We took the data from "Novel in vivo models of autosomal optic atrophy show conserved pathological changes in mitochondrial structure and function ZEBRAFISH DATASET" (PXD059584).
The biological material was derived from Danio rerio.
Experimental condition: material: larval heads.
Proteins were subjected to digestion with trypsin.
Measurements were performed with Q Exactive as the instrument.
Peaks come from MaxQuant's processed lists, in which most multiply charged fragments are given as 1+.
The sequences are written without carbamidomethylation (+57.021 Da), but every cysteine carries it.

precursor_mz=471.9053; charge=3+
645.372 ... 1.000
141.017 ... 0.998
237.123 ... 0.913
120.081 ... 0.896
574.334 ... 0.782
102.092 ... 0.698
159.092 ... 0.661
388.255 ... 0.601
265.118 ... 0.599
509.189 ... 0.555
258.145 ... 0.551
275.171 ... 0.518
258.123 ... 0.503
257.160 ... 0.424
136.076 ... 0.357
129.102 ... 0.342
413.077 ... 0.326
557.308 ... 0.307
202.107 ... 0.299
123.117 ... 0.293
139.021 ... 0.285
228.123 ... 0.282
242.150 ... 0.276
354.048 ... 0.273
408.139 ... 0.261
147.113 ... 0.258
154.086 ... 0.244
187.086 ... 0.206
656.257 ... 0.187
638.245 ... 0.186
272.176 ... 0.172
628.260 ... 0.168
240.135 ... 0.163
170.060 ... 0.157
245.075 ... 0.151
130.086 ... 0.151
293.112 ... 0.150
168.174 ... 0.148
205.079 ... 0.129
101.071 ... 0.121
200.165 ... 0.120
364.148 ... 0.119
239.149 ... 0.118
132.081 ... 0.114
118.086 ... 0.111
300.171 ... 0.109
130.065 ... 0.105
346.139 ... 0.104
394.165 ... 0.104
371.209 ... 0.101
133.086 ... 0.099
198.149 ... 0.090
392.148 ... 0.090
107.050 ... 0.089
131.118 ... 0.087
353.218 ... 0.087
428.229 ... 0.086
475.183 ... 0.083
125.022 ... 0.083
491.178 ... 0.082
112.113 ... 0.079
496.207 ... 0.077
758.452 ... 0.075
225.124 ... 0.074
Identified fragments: {"645.372": "y5", "237.123": "a2", "120.081": "imm F", "574.334": "y4", "159.092": "imm W", "388.255": "y3", "265.118": "b2", "509.189": "b4", "258.145": "y2-NH3", "275.171": "y2", "258.123": "AW internal", "257.160": "y2-H2O", "136.076": "imm Y", "129.102": "y1-H2O", "557.308": "y4-NH3", "242.150": "IQ internal", "408.139": "YED internal", "147.113": "y1", "656.257": "b5", "638.245": "b5-H2O", "272.176": "WI-CO internal", "628.260": "a5", "245.075": "ED internal", "130.086": "y1-NH3", "293.112": "YE internal", "101.071": "imm Q", "300.171": "WI internal", "371.209": "LAW internal", "392.148": "EDF internal", "428.229": "WIQ internal", "491.178": "b4-H2O", "758.452": "y6"}
Assignment: TYEDFLAWIQK
Reliability: 99%
Elemental formula: C68H96N14O19; Calculated monoisotopic mass: 1412.6976 Da; Error: -2.5 ppm; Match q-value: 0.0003; Neutral mass: 1412.694 Da; Residues whose order the peaks leave open: T1-Y2, E3-D4